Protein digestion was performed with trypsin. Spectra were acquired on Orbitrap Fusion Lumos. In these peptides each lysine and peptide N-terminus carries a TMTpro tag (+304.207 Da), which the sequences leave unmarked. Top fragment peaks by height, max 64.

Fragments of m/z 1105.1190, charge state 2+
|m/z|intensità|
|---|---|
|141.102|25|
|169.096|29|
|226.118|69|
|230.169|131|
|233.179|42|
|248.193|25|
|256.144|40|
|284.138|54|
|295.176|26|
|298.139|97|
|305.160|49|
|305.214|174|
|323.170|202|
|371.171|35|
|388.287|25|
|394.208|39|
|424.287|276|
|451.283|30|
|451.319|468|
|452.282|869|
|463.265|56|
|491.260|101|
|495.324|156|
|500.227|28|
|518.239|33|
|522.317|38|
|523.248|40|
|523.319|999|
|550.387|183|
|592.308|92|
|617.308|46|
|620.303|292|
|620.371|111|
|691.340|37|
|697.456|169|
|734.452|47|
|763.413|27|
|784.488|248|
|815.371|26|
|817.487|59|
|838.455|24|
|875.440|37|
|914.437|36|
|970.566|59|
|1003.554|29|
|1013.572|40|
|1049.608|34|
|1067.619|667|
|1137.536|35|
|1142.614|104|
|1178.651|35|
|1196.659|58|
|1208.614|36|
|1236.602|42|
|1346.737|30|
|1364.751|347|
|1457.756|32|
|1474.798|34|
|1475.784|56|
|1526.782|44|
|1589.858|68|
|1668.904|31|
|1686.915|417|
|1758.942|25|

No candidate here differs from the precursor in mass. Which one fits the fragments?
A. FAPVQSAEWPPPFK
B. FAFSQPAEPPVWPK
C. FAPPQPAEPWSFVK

Selected: C, FAPPQPAEPWSFVK. Matched ions (b and y): 7 for A, 7 for B and 15 for C.

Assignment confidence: 99%
Assignments: 451.32 y1 | 550.39 y2 | 697.46 y3 | 784.49 y4 | 970.57 y5 | 1067.62 y6 | 1196.66 y7 | 1364.75 y9 | 1589.86 y11 | 1686.92 y12 | 452.28 b1 | 523.32 b2 | 620.37 b3 | 1013.57 b7 | 1142.61 b8 | 1049.61 y6-H2O | 1178.65 y7-H2O | 1346.74 y9-H2O | 1474.80 y10-H2O | 1475.78 y10-NH3 | 1668.90 y12-H2O | 424.29 a1 | 495.32 a2 | 141.10 AP-CO internal | 169.10 AP internal | 226.12 PQ internal | 256.14 PW-CO internal | 284.14 PW internal | 298.14 PAE internal | 323.17 PPQ internal | 371.17 PWS internal | 394.21 APPQ internal | 491.26 PPQPA internal | 518.24 PWSF internal | 523.25 PQPAE internal | 617.31 PWSFV internal | 620.30 PPQPAE internal | 305.21 intact tag